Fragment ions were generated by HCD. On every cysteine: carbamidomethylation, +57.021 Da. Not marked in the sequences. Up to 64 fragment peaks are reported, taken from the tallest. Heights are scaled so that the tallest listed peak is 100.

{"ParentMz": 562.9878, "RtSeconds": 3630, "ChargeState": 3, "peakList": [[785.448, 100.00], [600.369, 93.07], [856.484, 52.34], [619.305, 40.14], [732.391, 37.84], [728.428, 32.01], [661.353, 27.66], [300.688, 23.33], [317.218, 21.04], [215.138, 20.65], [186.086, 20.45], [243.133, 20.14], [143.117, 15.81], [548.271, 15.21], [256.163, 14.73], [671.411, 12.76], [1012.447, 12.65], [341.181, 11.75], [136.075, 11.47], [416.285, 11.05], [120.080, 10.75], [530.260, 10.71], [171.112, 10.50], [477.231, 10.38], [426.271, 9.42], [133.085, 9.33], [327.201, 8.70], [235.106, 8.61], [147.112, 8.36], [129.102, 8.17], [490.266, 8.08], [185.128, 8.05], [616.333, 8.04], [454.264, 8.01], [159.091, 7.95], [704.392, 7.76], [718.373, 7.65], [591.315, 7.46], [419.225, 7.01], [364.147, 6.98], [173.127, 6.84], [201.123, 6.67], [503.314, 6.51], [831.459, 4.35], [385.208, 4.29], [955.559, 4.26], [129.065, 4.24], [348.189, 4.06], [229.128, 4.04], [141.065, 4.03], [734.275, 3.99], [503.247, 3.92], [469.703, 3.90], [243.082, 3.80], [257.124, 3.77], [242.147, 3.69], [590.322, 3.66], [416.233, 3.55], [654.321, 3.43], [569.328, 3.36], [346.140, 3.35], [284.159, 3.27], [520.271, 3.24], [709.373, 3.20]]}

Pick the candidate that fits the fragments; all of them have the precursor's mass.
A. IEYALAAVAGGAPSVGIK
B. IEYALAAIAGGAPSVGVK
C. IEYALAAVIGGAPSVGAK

Option: A; peptide: IEYALAAVAGGAPSVGIK.

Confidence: 99%
Interpreted peaks: internal-AG at 129.065, y1-H2O at 129.102, Y immonium at 136.075, internal-AV-CO at 143.117, y1 at 147.112, internal-AV at 171.112, internal-AL at 185.128, internal-AGG at 186.086, a2 at 215.138, internal-YA at 235.106, internal-AAV at 242.147, b2 at 243.133, internal-ALA at 256.163, internal-AGGA at 257.124, internal-PSV at 284.159, y6++ at 300.688, y3 at 317.218, y7-H2O++ at 327.201, internal-PSVG at 341.181, internal-EYA-H2O at 346.140, internal-YAL at 348.189, internal-EYA at 364.147, y4 at 416.285, internal-YALA at 419.225, internal-PSVGI at 454.264, b4 at 477.231, y5 at 503.314, b5 at 590.322, y6 at 600.369, b6 at 661.353, y7 at 671.411, a7 at 704.392, y8 at 728.428, b7 at 732.391, y9 at 785.448, b8 at 831.459, y10 at 856.484, y11 at 955.559